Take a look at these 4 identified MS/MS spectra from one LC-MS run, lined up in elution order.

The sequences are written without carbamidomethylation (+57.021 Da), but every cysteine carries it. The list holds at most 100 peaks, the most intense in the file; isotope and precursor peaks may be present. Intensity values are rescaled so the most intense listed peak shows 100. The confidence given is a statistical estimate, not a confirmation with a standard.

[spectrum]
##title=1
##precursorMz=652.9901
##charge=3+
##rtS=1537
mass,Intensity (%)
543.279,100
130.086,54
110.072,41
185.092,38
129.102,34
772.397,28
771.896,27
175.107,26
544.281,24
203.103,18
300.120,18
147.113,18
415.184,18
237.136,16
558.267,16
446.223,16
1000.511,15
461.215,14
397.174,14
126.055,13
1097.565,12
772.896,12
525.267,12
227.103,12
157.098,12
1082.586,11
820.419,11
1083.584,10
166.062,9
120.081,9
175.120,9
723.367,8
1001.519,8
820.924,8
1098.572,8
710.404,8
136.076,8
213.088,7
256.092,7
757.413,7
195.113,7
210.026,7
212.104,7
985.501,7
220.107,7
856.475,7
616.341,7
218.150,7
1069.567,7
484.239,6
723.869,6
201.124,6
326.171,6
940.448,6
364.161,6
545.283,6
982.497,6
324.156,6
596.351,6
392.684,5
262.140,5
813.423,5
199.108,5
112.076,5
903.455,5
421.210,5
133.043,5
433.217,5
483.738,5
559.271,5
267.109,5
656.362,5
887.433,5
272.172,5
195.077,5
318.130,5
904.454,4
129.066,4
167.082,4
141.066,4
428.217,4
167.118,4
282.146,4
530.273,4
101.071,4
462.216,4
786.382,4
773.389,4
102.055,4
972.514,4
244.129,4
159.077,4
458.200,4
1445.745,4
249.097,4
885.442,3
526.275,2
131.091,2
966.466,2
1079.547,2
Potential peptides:
  TTDPPPEHPEVTLPPSDK | 99%
Fragment assignments: 102.055 = imm. E, 110.072 = imm. H, 129.102 = y1-H2O, 130.086 = y1-NH3, 131.091 = y1-NH3 isotope, 147.113 = y1, 167.118 = internal-PP-CO, 175.107 = a2, 185.092 = b2-H2O, 195.113 = internal-PP, 199.108 = internal-PE-CO, 201.124 = internal-VT, 203.103 = b2, 213.088 = internal-DP, 227.103 = internal-PE, 244.129 = y2-H2O, 249.097 = internal-EH-H2O, 262.140 = y2, 267.109 = internal-EH, 282.146 = internal-PPS, 300.120 = b3-H2O, 318.130 = b3, 324.156 = internal-PPE, 326.171 = internal-PEV, 364.161 = internal-PEH, 397.174 = b4-H2O, 415.184 = b4, 421.210 = internal-PPPE, 428.217 = y4-H2O, 446.223 = y4, 461.215 = internal-PPEH, 462.216 = internal-PPEH isotope, 525.267 = y5-H2O, 543.279 = y5, 544.281 = y5 isotope, 545.283 = y5 2nd isotope, 558.267 = internal-PPPEH, 559.271 = internal-PPPEH isotope, 656.362 = y6, 723.367 = y13^2, 723.869 = y13^2 isotope, 757.413 = y7, 771.896 = y14^2, 772.397 = y14^2 isotope, 772.896 = y14^2 2nd isotope, 820.419 = y15^2, 820.924 = y15^2 isotope, 856.475 = y8, 1082.586 = y10, 1083.584 = y10 isotope, 1445.745 = y13

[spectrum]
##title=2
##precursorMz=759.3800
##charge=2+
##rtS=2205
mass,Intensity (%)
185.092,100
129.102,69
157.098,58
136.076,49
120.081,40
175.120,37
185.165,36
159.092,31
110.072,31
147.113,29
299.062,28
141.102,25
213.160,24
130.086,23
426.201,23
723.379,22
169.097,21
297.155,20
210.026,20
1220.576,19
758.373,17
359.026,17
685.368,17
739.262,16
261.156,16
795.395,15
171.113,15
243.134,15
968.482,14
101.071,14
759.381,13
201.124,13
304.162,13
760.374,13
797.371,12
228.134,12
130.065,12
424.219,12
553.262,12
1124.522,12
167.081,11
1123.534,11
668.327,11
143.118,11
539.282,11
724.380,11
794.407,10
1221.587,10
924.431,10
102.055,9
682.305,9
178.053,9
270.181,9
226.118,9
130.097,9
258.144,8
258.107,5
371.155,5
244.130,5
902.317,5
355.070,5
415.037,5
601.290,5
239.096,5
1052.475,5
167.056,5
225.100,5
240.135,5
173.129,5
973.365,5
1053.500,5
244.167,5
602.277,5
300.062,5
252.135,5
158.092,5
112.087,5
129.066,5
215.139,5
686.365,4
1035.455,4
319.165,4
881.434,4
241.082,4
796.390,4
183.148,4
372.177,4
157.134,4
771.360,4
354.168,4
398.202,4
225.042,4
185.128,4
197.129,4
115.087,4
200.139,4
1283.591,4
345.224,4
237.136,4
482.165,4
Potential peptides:
  [Acetyl]-AALPAQELEEYNK | 99%
Fragment assignments: 101.071 = imm. Q, 102.055 = imm. E, 129.102 = y1-H2O, 130.086 = y1-NH3, 136.076 = imm. Y, 147.113 = y1, 157.098 = a2, 167.081 = b2-H2O, 185.092 = b2, 244.130 = y2-NH3, 261.156 = y2, 270.181 = a3, 297.155 = internal-PAQ, 354.168 = internal-ELE-H2O, 372.177 = internal-ELE, 398.202 = y6^2, 424.219 = y3, 426.201 = internal-PAQE, 539.282 = internal-PAQEL, 553.262 = y4, 602.277 = y10-NH3^2, 668.327 = internal-PAQELE, 682.305 = y5, 759.381 = p^2, 795.395 = y6, 924.431 = y7, 1035.455 = y8-NH3, 1123.534 = y9, 1220.576 = y10, 1221.587 = y10 isotope

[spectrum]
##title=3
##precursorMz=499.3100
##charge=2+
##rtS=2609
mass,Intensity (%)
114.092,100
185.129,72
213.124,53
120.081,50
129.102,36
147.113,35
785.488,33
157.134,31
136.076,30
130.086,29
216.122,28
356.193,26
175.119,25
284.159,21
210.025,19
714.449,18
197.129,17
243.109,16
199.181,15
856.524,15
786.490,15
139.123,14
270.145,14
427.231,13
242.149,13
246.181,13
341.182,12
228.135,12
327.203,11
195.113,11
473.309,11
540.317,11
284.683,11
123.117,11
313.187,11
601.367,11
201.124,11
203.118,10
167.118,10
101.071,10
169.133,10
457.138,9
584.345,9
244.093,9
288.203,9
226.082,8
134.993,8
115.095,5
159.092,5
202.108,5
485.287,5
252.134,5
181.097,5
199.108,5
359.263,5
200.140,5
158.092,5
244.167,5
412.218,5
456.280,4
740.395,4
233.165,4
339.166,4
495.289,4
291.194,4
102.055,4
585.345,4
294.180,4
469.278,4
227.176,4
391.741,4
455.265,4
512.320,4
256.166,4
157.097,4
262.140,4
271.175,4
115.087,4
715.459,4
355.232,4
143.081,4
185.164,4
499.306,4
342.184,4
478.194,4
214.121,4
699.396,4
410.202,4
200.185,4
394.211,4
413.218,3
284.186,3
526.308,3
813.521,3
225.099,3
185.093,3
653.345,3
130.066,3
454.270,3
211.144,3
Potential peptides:
  [Acetyl]-VAALQNLVK | 90%
Fragment assignments: 101.071 = imm. Q, 114.092 = a1, 115.095 = a1 isotope, 129.102 = y1-H2O, 130.086 = y1-NH3, 147.113 = y1, 185.129 = a2, 195.113 = b2-H2O, 213.124 = b2, 246.181 = y2, 256.166 = a3, 284.159 = b3, 313.187 = internal-ALQ, 327.203 = internal-NLV, 356.193 = internal-LQN, 359.263 = y3, 427.231 = internal-ALQN, 456.280 = y4-NH3, 469.278 = internal-LQNL, 473.309 = y4, 499.306 = p^2, 584.345 = y5-NH3, 585.345 = y5-NH3 isotope, 601.367 = y5, 714.449 = y6, 715.459 = y6 isotope, 785.488 = y7, 786.490 = y7 isotope, 856.524 = y8

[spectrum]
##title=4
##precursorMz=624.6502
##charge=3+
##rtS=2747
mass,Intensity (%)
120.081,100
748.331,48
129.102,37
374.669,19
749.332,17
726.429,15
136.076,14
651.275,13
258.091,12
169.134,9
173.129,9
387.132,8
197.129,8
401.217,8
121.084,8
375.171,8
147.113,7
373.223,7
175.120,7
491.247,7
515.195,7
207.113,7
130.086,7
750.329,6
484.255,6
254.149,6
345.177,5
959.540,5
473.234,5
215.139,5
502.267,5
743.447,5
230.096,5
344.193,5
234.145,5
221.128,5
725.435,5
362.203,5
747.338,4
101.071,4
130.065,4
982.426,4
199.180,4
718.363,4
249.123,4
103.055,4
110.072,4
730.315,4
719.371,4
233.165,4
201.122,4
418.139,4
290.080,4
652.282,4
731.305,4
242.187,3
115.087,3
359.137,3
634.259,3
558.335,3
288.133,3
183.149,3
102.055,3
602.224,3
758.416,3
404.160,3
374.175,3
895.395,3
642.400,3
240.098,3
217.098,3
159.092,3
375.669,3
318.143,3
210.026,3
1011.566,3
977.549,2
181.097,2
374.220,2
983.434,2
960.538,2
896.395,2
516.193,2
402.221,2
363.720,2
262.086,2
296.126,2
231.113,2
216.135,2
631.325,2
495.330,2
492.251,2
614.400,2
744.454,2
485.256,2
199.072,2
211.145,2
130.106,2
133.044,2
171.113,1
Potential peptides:
  KLPVGFTFSFPCQ[Deamidated]QSK | 98%
Fragment assignments: 101.071 = imm. Q, 120.081 = imm. F, 121.084 = imm. F isotope, 129.102 = y1-H2O, 130.086 = y1-NH3, 130.106 = y1-H2O isotope, 133.044 = imm. C(cam), 147.113 = y1, 169.134 = internal-PV-CO, 197.129 = internal-PV, 211.145 = b4-NH3^2, 216.135 = y2-H2O, 221.128 = internal-FT-CO, 230.096 = internal-PC-CO, 231.113 = internal-FT-H2O, 234.145 = y2, 242.187 = b2, 249.123 = internal-FT, 254.149 = internal-PVG, 258.091 = internal-PC, 262.086 = internal-CQ[Deamidated]-CO, 290.080 = internal-CQ[Deamidated], 344.193 = y3-H2O, 345.177 = y3-NH3, 362.203 = y3, 374.669 = y6^2, 375.171 = y6^2 isotope, 375.669 = y6^2 2nd isotope, 387.132 = internal-PCQ[Deamidated], 401.217 = internal-PVGF, 402.221 = internal-PVGF isotope, 418.139 = internal-CQ[Deamidated]Q, 473.234 = y4-H2O, 491.247 = y4, 492.251 = y4 isotope, 495.330 = b5, 502.267 = internal-PVGFT, 515.195 = internal-PCQ[Deamidated]Q, 602.224 = internal-PCQ[Deamidated]QS, 614.400 = a6, 634.259 = y5-NH3, 642.400 = b6, 651.275 = y5, 652.282 = y5 isotope, 725.435 = b7-H2O, 730.315 = y6-H2O, 731.305 = y6-NH3, 743.447 = b7, 744.454 = b7 isotope, 748.331 = y6, 749.332 = y6 isotope, 895.395 = y7, 896.395 = y7 isotope, 959.540 = b9-H2O, 960.538 = b9-H2O isotope, 977.549 = b9, 982.426 = y8, 983.434 = y8 isotope

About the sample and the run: Species of origin: Homo sapiens. Recorded for this sample: material: ejaculated spermatozoa. The digest was prepared with trypsin. Fragmentation was done with HCD.